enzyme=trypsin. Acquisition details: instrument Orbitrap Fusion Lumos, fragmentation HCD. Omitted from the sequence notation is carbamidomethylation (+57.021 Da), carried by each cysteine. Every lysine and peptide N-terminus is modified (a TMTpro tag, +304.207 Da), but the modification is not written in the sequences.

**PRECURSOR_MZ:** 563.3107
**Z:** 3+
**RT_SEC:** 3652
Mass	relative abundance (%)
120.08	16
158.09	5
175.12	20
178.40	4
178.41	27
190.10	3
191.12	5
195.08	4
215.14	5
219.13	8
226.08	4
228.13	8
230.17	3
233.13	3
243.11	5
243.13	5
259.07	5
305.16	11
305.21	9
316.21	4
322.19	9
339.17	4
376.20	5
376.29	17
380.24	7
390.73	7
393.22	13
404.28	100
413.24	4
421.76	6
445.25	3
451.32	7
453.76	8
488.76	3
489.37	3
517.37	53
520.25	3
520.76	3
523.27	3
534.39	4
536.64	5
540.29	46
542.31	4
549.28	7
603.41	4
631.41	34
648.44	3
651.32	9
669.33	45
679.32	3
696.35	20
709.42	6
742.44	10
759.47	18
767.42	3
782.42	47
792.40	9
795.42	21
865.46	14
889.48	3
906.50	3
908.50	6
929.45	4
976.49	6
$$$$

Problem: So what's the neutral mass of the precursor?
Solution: By the relation M = (m/z − 1.00728) × 3, M is 1686.910 Da.

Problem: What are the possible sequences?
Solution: {"VINQM[Oxidation]LEFAFR": "99%"}

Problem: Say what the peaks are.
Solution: 404.28 = b1, 517.37 = b2, 782.42 = y6, 540.29 = y4, 669.33 = y5, 631.41 = b3, 175.12 = y1, 759.47 = b4, 376.29 = a1, 120.08 = Imm-F, 865.46 = y7-CH4SO, 393.22 = y3, 305.16 = y2-NH3, 742.44 = b4-NH3, 651.32 = y5-H2O, 322.19 = y2, 305.21 = whole tag, 228.13 = internal-IN, 243.11 = internal-NQ, 243.13 = internal-LE, 215.14 = internal-LE-CO, 376.20 = y3-NH3, 158.09 = y1-NH3, 929.45 = y7, 603.41 = a3, 523.27 = y4-NH3, 489.37 = a2, 906.50 = b5, 520.76 = y8-H2O^2+ 13C, 520.25 = y8-H2O^2+, 889.48 = b5-NH3

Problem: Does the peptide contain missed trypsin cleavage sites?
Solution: Missed cleavages: none.

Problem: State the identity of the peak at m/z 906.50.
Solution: The signal at m/z 906.50 corresponds to b5, namely the first 5 residues (VINQM), charge 1+.

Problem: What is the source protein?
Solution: Transcription initiation factor TFIID subunit 9B (TAF9B, Q9HBM6), residues 35 to 45; it is shared, with other genes numbering 1.